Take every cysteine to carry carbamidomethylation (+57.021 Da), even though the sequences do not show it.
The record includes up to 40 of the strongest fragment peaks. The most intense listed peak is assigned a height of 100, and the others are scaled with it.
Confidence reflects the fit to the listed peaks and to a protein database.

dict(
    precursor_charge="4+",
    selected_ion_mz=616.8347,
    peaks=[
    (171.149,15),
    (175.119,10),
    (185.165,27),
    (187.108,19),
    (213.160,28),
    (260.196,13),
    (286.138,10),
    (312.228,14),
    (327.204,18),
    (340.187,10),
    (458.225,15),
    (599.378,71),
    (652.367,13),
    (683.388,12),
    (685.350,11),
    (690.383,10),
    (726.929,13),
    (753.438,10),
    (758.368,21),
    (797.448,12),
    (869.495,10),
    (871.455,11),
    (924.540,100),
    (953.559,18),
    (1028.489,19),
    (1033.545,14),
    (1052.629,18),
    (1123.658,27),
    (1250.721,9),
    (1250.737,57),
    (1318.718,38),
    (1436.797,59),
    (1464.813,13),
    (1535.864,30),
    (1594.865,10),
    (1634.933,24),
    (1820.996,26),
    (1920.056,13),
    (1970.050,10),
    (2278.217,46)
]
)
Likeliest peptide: SVDDKVNIEVDPTKPIDPEIIK
Confidence: 0.99
PTMs: none
Elemental formula: C109H182N26O38
Cleavages seen: 12 of 21
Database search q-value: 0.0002
Source protein: Uncharacterized protein (SMACR_08401, A0A8S8ZA57)
Species: Sordaria macrospora
Marked peaks:
| m/z | ion |
|---|---|
| 187.108 | b2 |
| 260.196 | y2 |
| 327.204 | int. VNI |
| 340.187 | int. PEI |
| 458.225 | int. VDDK |
| 599.378 | y5 |
| 652.367 | int. PTKPID |
| 683.388 | y12²⁺ |
| 758.368 | b7 |
| 797.448 | y14²⁺ |
| 871.455 | b8 |
| 924.540 | y8 |
| 1052.629 | y9 |
| 1250.737 | y11 |
| 1464.813 | y13 |
| 1820.996 | y16 |
| 1920.056 | y17 |
| 2278.217 | y20 |

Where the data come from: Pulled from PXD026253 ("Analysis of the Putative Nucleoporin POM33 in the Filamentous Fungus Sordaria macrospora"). Sampled organism(s): Sordaria macrospora. The sample: material: mycelium; medium: biomalt maize medium (BMM), liquid; time: 3 days growth; extract: anti-TagRFP-T pulldown, in-gel tryptic digest. The peptides result from digestion with trypsin. The mass spectrometer used for acquisition was Q Exactive HF. Fragments with a clear isotope pattern were recalculated as singly charged ions.